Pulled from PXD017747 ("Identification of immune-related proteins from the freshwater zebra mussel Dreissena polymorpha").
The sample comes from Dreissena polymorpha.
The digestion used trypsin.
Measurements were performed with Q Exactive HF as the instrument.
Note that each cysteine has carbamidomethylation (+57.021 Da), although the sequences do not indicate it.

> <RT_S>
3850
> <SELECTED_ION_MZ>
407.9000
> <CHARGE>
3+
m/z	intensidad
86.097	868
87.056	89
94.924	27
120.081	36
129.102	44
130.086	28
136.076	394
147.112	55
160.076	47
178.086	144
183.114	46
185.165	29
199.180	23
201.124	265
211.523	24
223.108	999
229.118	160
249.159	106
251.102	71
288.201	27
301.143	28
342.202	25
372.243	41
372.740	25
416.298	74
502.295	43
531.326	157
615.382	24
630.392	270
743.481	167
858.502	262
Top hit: SYIDLVDRLK
ID confidence: firm
Modified residues: none | Error: +1.4 ppm | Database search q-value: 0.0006 | Protein match: ACB domain-containing protein (DPMN_064346, A0A9D4CDN6) | Observed mass: 1220.678 Da | Residues whose order the peaks leave open: S1-Y2, R8-L9
Ions assigned: 86.097 L/I immonium, 129.102 y(1)-H2O, 130.086 y(1)-NH3, 136.076 Y immonium, 147.112 y(1), 201.124 internal ID-CO, 223.108 a(2), 229.118 internal ID, 251.102 b(2), 342.202 internal IDL, 372.243 y(6)++, 416.298 y(3), 531.326 y(4), 630.392 y(5), 743.481 y(6), 858.502 y(7)